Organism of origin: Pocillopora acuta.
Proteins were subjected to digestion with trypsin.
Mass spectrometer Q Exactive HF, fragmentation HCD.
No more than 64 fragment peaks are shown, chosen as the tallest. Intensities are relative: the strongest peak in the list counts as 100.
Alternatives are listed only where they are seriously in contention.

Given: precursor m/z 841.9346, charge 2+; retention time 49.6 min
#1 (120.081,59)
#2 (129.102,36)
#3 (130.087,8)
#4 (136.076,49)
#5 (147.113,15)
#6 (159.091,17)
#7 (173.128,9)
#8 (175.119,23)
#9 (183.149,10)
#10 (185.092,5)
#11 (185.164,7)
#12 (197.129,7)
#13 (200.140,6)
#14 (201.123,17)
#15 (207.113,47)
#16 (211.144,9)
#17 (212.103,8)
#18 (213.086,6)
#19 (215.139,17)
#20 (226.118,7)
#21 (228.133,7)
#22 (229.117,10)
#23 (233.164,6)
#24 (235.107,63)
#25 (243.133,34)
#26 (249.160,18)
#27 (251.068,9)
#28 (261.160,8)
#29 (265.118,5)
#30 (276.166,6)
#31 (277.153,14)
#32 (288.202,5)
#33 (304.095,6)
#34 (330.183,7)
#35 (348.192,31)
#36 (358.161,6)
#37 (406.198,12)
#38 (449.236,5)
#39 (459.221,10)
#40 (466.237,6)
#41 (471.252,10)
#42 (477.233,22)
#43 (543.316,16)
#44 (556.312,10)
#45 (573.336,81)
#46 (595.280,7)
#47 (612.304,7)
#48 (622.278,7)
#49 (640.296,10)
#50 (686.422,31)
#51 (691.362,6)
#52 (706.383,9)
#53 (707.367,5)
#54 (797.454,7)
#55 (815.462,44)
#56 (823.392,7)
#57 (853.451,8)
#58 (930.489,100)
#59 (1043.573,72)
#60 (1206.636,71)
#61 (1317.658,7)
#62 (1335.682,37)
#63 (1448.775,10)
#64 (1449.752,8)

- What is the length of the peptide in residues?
  14 residues.

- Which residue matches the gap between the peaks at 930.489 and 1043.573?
  Gap 113.084: leucine or isoleucine (L/I), residue mass 113.084.

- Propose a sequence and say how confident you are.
    SFLEYIDELPSLTR: 0.99

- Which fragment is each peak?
  120.081 (Imm-F), 136.076 (Imm-Y), 173.128 (internal SL-CO), 175.119 (y1), 183.149 (internal LP-CO), 185.092 (internal PS), 197.129 (internal LT-H2O), 201.123 (internal SL), 207.113 (a2), 211.144 (internal LP), 215.139 (internal LT), 229.117 (internal ID), 233.164 (internal FL-CO), 235.107 (b2), 243.133 (internal LE), 249.160 (internal YI-CO), 261.160 (internal FL), 276.166 (y2), 277.153 (internal YI), 330.183 (b3-H2O), 348.192 (b3), 358.161 (internal IDE), 406.198 (internal LEY), 449.236 (a4), 459.221 (b4-H2O), 477.233 (b4), 556.312 (y5-NH3), 573.336 (y5), 612.304 (a5), 640.296 (b5), 686.422 (y6), 797.454 (y7-H2O), 815.462 (y7), 930.489 (y8), 1043.573 (y9), 1206.636 (y10), 1317.658 (y11-H2O), 1335.682 (y11), 1448.775 (y12)

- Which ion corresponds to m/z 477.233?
  m/z 477.233 = b4; the first 4 residues (SFLE), charge 1+.

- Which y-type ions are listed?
  y1, y2, y5, y6, y7, y8, y9, y10, y11 and y12.

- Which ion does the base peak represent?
  m/z 930.489 corresponds to y8, i.e. the last 8 residues (DELPSLTR), charge 1+.

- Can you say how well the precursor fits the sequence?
  Using the theoretical m/z of 841.9354, one obtains an error of -1.0 ppm.